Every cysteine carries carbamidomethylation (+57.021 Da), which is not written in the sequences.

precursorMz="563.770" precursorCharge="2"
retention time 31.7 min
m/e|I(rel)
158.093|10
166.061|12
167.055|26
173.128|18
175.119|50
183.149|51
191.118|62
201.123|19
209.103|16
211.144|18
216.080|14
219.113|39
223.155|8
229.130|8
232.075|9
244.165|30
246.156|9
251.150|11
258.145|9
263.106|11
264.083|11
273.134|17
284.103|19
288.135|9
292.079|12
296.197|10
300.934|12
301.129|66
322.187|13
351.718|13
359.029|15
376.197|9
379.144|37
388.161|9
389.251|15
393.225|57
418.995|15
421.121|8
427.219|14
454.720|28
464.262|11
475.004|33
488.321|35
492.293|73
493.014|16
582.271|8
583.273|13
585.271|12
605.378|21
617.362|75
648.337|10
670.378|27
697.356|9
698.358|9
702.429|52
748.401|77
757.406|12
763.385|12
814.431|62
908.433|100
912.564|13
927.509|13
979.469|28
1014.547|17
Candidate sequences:
  FACMEVK(+86.04)R (0.90)
Formula: C48H79N13O14S2 | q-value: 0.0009 | Measured neutral mass: 1125.525 Da | Residues the ladder does not order: none
Ions assigned:
175.119 y1
389.251 y2
488.321 y3
617.362 y4
748.401 y5
908.433 y6
454.720 y6++
979.469 y7
219.113 b2
379.144 b3
158.093 y1-NH3
191.118 a2
421.121 int. CME

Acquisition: Protease for the digest: trypsin. Instrument: Q Exactive HF; fragmentation: HCD.